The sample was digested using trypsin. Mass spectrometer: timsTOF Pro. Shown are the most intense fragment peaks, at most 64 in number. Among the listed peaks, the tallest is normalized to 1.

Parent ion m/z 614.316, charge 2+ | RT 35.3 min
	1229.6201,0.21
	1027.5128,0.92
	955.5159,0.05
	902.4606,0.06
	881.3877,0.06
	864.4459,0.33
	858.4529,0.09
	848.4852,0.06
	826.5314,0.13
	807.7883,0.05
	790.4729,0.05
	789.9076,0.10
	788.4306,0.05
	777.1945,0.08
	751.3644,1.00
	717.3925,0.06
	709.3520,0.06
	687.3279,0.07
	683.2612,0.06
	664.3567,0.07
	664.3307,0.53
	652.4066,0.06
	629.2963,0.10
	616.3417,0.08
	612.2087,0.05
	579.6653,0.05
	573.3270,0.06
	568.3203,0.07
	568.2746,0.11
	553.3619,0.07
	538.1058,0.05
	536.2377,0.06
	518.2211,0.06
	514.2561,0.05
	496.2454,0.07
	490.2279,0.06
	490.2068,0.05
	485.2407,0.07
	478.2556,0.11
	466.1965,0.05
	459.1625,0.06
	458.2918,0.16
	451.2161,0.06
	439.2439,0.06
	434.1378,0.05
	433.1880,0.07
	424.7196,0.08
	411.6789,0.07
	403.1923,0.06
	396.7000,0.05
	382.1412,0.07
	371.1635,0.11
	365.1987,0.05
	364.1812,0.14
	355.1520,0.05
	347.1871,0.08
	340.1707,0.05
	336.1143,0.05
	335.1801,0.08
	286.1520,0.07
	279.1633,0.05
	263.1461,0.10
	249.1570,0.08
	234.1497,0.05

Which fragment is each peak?
m/z 751.36: y7
m/z 1027.51: y9
m/z 664.33: y6
m/z 864.45: y8
m/z 364.18: b3
m/z 496.25: y4
m/z 518.22: PADFS internal
m/z 514.26: y9++

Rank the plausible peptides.
TVYISPADFSK
Confidence: 99%

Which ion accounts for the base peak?
The ion observed at m/z 751.3644 is y7. It represents the last 7 residues (SPADFSK), charge 1+.

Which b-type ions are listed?
b3.

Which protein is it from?
TonB dependent receptor (CCNA_02743, A0A0H3C9W4), residues 341 to 351.